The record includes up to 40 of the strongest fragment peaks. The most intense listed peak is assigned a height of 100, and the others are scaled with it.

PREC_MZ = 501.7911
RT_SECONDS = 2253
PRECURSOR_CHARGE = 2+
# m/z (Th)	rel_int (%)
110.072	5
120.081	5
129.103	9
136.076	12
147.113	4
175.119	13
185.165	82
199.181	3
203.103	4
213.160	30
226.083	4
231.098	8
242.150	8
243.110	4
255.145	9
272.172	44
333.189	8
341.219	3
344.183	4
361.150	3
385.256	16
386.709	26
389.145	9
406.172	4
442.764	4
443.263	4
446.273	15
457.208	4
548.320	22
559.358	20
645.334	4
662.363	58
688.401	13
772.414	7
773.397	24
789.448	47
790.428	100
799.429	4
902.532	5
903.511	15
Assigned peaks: 136.076 = imm(Y); 175.119 = y1; 185.165 = a2; 213.160 = b2; 242.150 = int. LQ; 243.110 = int. QN; 255.145 = y2-NH3; 272.172 = y2; 341.219 = b3; 385.256 = y3; 406.172 = int. QNY; 548.320 = y4; 645.334 = y5-NH3; 662.363 = y5; 773.397 = y6-NH3; 790.428 = y6; 903.511 = y7
Peptide call: VLQNYLPR
Assignment confidence: 99%
PTMs: none | Chemical formula: C46H75N13O12 | Protein's organism: Homo sapiens | Residues whose order the peaks leave open: none

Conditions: Source organism: Homo sapiens. How were the ions fragmented? By HCD.